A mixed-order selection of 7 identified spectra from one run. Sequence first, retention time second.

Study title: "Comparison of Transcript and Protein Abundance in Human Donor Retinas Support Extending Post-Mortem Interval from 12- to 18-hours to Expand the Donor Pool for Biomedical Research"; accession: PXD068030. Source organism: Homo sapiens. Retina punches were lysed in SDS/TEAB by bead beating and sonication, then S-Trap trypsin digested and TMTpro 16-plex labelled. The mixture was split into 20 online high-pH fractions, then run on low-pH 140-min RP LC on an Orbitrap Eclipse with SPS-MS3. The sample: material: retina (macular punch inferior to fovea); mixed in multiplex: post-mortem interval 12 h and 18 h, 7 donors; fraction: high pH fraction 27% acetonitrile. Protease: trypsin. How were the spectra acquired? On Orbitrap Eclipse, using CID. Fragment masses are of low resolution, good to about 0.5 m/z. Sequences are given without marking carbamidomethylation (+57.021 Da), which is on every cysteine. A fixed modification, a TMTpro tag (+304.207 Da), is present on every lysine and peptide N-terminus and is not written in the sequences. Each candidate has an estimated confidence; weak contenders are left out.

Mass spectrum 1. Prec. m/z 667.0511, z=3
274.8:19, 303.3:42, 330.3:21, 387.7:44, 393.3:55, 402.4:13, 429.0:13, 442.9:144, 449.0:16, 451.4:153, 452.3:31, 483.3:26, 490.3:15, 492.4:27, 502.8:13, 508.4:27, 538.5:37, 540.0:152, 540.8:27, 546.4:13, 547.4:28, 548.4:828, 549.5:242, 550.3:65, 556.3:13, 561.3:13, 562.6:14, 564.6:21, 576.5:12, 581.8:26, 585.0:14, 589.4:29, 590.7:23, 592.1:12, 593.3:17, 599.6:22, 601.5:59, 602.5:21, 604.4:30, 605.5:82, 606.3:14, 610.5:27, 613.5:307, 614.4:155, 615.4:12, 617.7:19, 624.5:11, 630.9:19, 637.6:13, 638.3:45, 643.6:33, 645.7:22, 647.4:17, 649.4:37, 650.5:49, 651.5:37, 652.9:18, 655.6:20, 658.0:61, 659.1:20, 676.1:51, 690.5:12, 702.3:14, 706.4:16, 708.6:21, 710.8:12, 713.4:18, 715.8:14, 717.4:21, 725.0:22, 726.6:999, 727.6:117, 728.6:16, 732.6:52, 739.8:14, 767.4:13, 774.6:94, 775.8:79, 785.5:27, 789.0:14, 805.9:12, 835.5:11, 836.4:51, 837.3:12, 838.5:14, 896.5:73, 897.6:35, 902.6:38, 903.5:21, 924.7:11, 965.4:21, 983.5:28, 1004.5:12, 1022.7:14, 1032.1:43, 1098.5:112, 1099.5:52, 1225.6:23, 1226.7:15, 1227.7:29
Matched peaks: 451.4 (y1) | 548.4 (y2) | 774.6 (y4) | 896.5 (b6) | 983.5 (b7) | 492.4 (b7++) | 1225.6 (b9) | 613.5 (b9++) | 726.6 (b11++) | 965.4 (b7-H2O) | 540.0 (b8-H2O++) | 549.5 (y2 isotope) | 897.6 (b6 isotope) | 1226.7 (b9 isotope)
Possible peptides:
1. GQADGYSLEILPK	99%
Recorded at 69.0 min

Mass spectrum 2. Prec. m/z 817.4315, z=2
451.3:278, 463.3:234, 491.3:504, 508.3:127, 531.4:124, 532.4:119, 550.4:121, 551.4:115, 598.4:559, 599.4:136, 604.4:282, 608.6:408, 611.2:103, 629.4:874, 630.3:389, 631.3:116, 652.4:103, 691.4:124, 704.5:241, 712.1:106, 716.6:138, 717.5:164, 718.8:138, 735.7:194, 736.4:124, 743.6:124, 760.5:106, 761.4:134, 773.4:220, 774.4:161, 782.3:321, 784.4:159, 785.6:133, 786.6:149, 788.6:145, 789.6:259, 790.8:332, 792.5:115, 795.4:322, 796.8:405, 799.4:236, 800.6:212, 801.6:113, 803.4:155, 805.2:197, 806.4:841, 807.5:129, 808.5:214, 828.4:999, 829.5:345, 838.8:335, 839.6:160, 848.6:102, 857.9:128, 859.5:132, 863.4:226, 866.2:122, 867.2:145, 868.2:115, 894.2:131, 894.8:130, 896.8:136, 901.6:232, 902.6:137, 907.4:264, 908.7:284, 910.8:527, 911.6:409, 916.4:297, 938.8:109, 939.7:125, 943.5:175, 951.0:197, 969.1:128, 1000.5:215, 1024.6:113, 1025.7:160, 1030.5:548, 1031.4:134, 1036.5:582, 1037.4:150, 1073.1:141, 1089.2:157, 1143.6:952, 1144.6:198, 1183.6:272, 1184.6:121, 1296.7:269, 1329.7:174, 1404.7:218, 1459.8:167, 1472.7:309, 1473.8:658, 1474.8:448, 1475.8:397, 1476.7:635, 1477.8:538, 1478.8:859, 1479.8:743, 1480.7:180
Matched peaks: 451.3 (y3) | 598.4 (y4) | 828.4 (y6) | 943.5 (y7) | 1030.5 (y8) | 1143.6 (y9) | 491.3 (b1) | 604.4 (b2) | 691.4 (b3) | 806.4 (b4) | 907.4 (b5) | 1036.5 (b6) | 1183.6 (b7) | 1296.7 (b8) | 1459.8 (b9) | 463.3 (a1) | 808.5 (precursor-H2O++) | 599.4 (y4 isotope) | 807.5 (b4 isotope) | 829.5 (y6 isotope) | 1031.4 (y8 isotope) | 1037.4 (b6 isotope) | 1144.6 (y9 isotope) | 1184.6 (b7 isotope)
Possible peptides:
1. WISDTEFIYR	99%
Recorded at 77.4 min

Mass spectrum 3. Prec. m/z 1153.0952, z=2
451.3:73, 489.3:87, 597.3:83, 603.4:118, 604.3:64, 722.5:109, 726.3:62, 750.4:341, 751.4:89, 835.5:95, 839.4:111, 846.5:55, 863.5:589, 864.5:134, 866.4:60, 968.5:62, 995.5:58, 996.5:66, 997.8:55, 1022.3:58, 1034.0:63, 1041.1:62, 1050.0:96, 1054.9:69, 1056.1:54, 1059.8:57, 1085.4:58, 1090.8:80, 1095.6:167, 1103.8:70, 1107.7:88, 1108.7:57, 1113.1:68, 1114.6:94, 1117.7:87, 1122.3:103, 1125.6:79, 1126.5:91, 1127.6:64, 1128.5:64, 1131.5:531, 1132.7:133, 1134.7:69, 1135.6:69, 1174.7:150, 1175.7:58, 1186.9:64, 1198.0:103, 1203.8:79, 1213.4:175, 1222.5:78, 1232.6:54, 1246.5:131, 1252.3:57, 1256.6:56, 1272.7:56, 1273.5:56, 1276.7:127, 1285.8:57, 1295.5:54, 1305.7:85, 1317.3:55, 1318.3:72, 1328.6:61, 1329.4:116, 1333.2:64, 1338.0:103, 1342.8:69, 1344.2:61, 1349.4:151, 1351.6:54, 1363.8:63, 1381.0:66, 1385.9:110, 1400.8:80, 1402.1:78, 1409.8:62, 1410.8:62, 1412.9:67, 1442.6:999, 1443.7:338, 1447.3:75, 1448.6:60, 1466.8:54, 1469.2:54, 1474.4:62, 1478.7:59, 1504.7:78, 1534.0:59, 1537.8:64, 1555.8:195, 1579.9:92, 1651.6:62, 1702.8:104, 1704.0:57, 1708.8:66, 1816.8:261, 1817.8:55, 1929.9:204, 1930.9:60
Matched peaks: 597.3 (y4) | 726.3 (y5) | 839.4 (y6) | 968.5 (y7) | 1131.5 (y8) | 1246.5 (y9) | 1442.6 (y11) | 1555.8 (y12) | 1702.8 (y13) | 1816.8 (y14) | 1929.9 (y15) | 489.3 (b2) | 603.4 (b3) | 750.4 (b4) | 863.5 (b5) | 1174.7 (b8) | 1466.8 (b10) | 1579.9 (b11) | 1708.8 (b12) | 1114.6 (y8-NH3) | 1328.6 (y10-NH3) | 1537.8 (y12-H2O) | 846.5 (b5-NH3) | 722.5 (a4) | 835.5 (a5) | 751.4 (b4 isotope) | 864.5 (b5 isotope) | 1175.7 (b8 isotope) | 1443.7 (y11 isotope) | 1704.0 (y13 isotope) | 1817.8 (y14 isotope) | 1930.9 (y15 isotope)
Possible peptides:
1. AINFLPVDYEIEYVCR	99%
Recorded at 93.1 min

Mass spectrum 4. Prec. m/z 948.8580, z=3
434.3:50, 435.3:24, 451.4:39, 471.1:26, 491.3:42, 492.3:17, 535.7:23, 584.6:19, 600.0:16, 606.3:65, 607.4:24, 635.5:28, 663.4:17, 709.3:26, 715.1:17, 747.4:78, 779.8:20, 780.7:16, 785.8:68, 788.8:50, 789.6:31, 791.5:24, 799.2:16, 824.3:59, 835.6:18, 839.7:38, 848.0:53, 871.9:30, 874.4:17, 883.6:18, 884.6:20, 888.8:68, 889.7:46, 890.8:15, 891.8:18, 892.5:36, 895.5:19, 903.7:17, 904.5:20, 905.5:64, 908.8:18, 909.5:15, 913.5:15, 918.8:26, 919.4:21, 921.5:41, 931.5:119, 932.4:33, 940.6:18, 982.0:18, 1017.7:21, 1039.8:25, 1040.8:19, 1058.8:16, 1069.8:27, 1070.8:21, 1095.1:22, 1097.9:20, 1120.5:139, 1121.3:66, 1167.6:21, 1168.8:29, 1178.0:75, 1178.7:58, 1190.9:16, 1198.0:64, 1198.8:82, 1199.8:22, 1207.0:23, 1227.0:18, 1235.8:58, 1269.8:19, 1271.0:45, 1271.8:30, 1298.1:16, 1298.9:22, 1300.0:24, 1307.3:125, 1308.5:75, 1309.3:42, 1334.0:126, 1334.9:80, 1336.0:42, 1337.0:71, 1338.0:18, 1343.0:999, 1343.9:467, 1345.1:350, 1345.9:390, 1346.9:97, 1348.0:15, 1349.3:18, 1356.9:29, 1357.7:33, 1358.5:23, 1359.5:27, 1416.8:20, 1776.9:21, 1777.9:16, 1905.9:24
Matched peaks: 451.4 (y1) | 1069.8 (y4) | 1198.8 (y5) | 1416.8 (y7) | 839.7 (y9++) | 1120.5 (y11++) | 491.3 (b2) | 606.3 (b3) | 1167.6 (b5) | 434.3 (y1-NH3) | 492.3 (b2 isotope) | 607.4 (b3 isotope) | 1070.8 (y4 isotope) | 1199.8 (y5 isotope)
Possible peptides:
1. ADDKETCFAEEGKK	99%
Recorded at 42.0 min

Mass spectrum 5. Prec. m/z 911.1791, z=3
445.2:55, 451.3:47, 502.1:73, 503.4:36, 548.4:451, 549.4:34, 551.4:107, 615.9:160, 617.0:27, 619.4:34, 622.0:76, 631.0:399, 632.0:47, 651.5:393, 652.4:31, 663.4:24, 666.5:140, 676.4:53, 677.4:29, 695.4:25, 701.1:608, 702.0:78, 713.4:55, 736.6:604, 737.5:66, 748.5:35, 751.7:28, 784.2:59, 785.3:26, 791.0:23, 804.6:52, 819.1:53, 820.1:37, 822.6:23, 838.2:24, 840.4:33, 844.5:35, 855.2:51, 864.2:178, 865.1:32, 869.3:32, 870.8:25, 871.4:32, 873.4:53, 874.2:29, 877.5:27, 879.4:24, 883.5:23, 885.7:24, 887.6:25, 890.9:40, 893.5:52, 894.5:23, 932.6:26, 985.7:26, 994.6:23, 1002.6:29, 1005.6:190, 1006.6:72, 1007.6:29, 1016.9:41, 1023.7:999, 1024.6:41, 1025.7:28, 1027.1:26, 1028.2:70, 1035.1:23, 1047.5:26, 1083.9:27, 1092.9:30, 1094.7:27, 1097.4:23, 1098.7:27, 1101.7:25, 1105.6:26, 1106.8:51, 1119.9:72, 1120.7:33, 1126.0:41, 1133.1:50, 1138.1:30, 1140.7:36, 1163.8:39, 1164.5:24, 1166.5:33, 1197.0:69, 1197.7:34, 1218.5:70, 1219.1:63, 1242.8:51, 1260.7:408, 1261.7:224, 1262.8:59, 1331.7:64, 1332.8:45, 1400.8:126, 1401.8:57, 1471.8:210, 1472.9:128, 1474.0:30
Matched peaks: 451.3 (y1) | 548.4 (y2) | 619.4 (y3) | 676.4 (y4) | 1005.6 (y7) | 1260.7 (y10) | 631.0 (y10++) | 1331.7 (y11) | 666.5 (y11++) | 1002.6 (b7) | 1101.7 (b8) | 551.4 (b8++) | 615.9 (b9++) | 651.5 (b10++) | 1400.8 (b11) | 701.1 (b11++) | 1471.8 (b12) | 736.6 (b12++) | 864.2 (b15++) | 549.4 (y2 isotope) | 677.4 (y4 isotope) | 1006.6 (y7 isotope) | 1261.7 (y10 isotope) | 1332.8 (y11 isotope) | 1401.8 (b11 isotope) | 1472.9 (b12 isotope)
Possible peptides:
1. GVIDLAEVEAVAPGTPTMGAPK	99%
Recorded at 85.0 min

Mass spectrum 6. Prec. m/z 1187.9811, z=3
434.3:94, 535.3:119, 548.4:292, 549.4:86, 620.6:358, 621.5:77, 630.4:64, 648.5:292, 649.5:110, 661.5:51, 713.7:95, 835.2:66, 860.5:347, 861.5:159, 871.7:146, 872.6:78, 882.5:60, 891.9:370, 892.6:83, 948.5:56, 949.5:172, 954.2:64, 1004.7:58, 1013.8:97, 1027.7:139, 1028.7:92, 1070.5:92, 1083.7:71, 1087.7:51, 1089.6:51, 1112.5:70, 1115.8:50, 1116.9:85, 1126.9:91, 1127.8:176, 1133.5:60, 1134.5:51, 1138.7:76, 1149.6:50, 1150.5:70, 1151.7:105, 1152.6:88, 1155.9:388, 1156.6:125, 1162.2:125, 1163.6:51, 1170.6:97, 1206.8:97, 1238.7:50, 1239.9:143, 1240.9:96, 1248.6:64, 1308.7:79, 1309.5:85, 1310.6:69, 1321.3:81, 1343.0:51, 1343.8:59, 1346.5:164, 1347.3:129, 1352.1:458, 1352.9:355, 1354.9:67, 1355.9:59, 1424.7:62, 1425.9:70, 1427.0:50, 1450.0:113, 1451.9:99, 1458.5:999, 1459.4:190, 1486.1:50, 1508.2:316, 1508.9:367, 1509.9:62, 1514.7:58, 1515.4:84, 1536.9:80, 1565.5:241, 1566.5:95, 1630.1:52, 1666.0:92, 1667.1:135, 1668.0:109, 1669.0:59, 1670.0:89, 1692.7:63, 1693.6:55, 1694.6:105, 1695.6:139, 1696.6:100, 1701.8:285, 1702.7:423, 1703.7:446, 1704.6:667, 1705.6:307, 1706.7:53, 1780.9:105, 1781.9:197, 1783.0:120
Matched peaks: 548.4 (y2) | 661.5 (y3) | 871.7 (y5) | 1027.7 (y6) | 1126.9 (y7) | 1239.9 (y8) | 620.6 (y8++) | 1354.9 (y9) | 1425.9 (y10) | 835.2 (y12++) | 891.9 (y13++) | 949.5 (y14++) | 1013.8 (y15++) | 1070.5 (y16++) | 1352.1 (y22++) | 434.3 (b1) | 535.3 (b2) | 648.5 (b3) | 860.5 (b5) | 1151.7 (b8) | 1238.7 (b9) | 1536.9 (b12) | 1780.9 (b14) | 1162.2 (b19++) | 1346.5 (b22++) | 1508.2 (b25++) | 630.4 (b3-H2O) | 713.7 (y10++ or y16+++) | 549.4 (y2 isotope) | 649.5 (b3 isotope) | 861.5 (b5 isotope) | 872.6 (y5 isotope) | 1028.7 (y6 isotope) | 1152.6 (b8 isotope) | 1240.9 (y8 isotope) | 1355.9 (y9 isotope) | 1427.0 (y10 isotope)
Possible peptides:
1. ETLPDSGFSANIEDINEADLVRPLLPK	99%
Recorded at 91.6 min

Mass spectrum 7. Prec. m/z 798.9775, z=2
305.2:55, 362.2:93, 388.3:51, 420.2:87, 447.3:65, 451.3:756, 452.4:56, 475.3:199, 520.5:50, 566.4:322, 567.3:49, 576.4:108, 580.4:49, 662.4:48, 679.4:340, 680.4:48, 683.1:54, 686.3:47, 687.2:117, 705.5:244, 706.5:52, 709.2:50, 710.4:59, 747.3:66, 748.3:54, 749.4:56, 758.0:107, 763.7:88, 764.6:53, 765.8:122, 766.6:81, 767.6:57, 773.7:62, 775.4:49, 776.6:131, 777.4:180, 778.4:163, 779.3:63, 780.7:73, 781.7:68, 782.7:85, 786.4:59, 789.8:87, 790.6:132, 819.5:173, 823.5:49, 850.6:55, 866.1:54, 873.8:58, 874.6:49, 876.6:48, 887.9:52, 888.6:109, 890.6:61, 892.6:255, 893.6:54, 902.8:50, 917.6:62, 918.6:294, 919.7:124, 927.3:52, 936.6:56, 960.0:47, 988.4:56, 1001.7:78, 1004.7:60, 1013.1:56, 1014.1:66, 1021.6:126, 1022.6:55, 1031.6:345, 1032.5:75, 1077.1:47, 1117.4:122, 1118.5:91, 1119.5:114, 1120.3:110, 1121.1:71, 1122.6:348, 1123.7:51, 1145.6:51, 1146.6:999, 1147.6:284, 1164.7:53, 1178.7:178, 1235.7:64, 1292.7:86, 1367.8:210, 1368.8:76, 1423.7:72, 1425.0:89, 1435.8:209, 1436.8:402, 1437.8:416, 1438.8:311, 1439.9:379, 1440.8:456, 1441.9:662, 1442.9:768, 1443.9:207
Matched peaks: 451.3 (y1) | 566.4 (y2) | 679.4 (y3) | 892.6 (y5) | 1021.6 (y6) | 1122.6 (y7) | 1235.7 (y8) | 362.2 (b1) | 475.3 (b2) | 576.4 (b3) | 705.5 (b4) | 819.5 (b5) | 918.6 (b6) | 1031.6 (b7) | 1146.6 (b8) | 662.4 (y3-NH3) | 1004.7 (y6-NH3) | 447.3 (a2) | 789.8 (precursor-H2O++) | 452.4 (y1 isotope) | 567.3 (y2 isotope) | 680.4 (y3 isotope) | 706.5 (b4 isotope) | 893.6 (y5 isotope) | 919.7 (b6 isotope) | 1022.6 (y6 isotope) | 1032.5 (b7 isotope) | 1123.7 (y7 isotope) | 1147.6 (b8 isotope)
Possible peptides:
1. GITENVLDK	99%
Recorded at 55.4 min